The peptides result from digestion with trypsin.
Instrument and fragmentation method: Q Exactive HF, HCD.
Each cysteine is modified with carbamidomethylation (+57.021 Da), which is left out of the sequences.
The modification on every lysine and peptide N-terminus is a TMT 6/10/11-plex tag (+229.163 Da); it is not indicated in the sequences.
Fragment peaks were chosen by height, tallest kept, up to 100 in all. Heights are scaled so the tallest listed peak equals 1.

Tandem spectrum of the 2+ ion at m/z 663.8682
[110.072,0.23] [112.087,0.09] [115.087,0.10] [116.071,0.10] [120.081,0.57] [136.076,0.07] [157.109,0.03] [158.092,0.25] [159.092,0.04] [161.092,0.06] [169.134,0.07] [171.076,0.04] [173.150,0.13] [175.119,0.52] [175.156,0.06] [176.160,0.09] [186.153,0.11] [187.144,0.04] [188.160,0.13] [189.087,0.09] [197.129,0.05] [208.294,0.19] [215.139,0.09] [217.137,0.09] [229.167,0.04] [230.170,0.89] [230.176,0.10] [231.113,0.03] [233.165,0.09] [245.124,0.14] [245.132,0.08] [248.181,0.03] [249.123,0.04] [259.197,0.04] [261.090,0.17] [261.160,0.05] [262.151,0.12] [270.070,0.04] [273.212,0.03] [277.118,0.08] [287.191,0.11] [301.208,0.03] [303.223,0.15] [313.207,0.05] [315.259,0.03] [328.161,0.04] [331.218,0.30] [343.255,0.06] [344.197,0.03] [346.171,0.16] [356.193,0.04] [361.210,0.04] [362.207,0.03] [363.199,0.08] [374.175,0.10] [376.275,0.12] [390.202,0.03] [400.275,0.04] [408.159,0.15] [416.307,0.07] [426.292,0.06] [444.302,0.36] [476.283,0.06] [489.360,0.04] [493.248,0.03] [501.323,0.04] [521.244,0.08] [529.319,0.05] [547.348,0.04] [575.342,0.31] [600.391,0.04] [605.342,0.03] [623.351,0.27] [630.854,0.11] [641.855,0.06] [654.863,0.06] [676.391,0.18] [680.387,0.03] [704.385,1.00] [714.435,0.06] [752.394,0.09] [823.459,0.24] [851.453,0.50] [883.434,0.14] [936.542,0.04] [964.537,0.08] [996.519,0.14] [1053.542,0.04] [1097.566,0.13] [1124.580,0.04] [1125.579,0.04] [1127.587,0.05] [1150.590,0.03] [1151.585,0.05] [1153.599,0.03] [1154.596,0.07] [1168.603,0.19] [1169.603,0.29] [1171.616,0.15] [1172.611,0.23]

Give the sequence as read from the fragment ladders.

The precursor, m/z 663.8682 with charge state 2+, has neutral mass 1325.722 Da.

Reading from the C-terminal end, the y series starts at water plus a proton (19.018):
y1 175.119: +156.101 = R
y2 262.151: +87.032 = S
y3 363.199: +101.048 = T
y4 476.283: +113.084 = L/I
y5 623.351: +147.068 = F
y6 752.394: +129.043 = E
y7 883.434: +131.040 = M
y8 996.519: +113.085 = L/I
From the last y ion up to MH+: 330.21 = T with the terminal +229.16

b series | from N-terminus | start H+ (1.007):
b1 331.218: +330.211 = T with the terminal +229.16
b2 444.302: +113.084 = L/I
b3 575.342: +131.040 = M
b4 704.385: +129.043 = E
b5 851.453: +147.068 = F
b6 964.537: +113.084 = L/I
Step from the last b ion to MH+ less water: 344.18 = a gap that this step does not resolve

The spectrum matches TLMEFITSR, whose calculated mass is 1325.722 Da. The mass differences alone cannot distinguish L from I.

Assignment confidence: 99%
Matched peaks: 175.119: y1, 262.151: y2, 363.199: y3, 476.283: y4, 623.351: y5, 752.394: y6, 883.434: y7, 996.519: y8, 331.218: b1, 444.302: b2, 575.342: b3, 704.385: b4, 851.453: b5, 964.537: b6, 157.109: y1-H2O, 158.092: y1-NH3, 245.124: y2-NH3, 346.171: y3-NH3, 605.342: y5-H2O, 426.292: b2-H2O, 303.223: a1, 416.307: a2, 547.348: a3, 676.391: a4, 823.459: a5, 936.542: a6, 654.863: p-H2O^2, 161.092: int. TS-CO, 171.076: int. TS-H2O, 187.144: int. IT-CO, 189.087: int. TS, 197.129: int. IT-H2O, 215.139: int. IT, 217.137: int. LM-CO, 233.165: int. FI-CO, 245.132: int. LM, 249.123: int. EF-CO, 261.090: int. ME, 261.160: int. FI, 277.118: int. EF, 344.197: int. FIT-H2O, 362.207: int. FIT, 374.175: int. LME, 390.202: int. EFI, 408.159: int. MEF, 521.244: int. LMEF, 112.087: immonium R-NH3, 120.081: immonium F, 230.170: tag ion